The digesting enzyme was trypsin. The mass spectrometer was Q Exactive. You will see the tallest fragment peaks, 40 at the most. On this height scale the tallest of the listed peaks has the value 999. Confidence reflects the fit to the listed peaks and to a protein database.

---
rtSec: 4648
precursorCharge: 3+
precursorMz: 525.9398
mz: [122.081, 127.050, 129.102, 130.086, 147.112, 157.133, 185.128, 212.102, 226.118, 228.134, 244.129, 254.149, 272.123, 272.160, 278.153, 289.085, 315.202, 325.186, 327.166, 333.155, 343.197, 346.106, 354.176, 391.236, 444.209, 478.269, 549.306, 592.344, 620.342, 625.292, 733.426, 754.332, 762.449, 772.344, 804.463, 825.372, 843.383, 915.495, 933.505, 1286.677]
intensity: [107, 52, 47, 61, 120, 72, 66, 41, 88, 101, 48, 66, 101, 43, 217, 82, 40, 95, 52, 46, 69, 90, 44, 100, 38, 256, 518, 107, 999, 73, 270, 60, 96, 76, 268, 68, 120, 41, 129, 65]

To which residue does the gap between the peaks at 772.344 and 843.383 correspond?
A residue mass of 71.037, that of alanine (A), matches the observed gap of 71.039.

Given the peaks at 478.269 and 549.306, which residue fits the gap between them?
The distance between the peaks is 71.037, which fits the residue mass of alanine (A), 71.037.

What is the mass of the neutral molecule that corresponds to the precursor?
Applying (m/z − 1.00728) × 3 yields 1574.798 Da.

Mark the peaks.
y1 +K at 147.112, y2 +M at 278.153, y3 +L at 391.236, y4 +S at 478.269, y5 +A at 549.306, y6 +A at 620.342, y7 +L at 733.426, y8 +A at 804.463, y9 +E at 933.505, b3 +GDV at 272.123, b8 at 772.344, b9 +A at 843.383, y1-H2O at 129.102, y1-NH3 at 130.086, y9-H2O at 915.495, y13-H2O at 1286.677, b7-H2O at 625.292, b8-H2O at 754.332, b9-H2O at 825.372, a3 at 244.129, internal AL-CO at 157.133, internal AL at 185.128, internal VQ at 228.134, internal ASL-H2O at 254.149, internal ASL at 272.160, internal LAAS at 343.197

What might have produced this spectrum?
GDVQGSVEALAASLMK
ID confidence: 99%
Alternatives: none

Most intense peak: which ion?
The peak at m/z 620.342 is assigned to y6, which represents the last 6 residues (AASLMK), charge 1+.

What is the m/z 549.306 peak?
m/z 549.306 is labelled y5, which refers to the last 5 residues (ASLMK), charge 1+.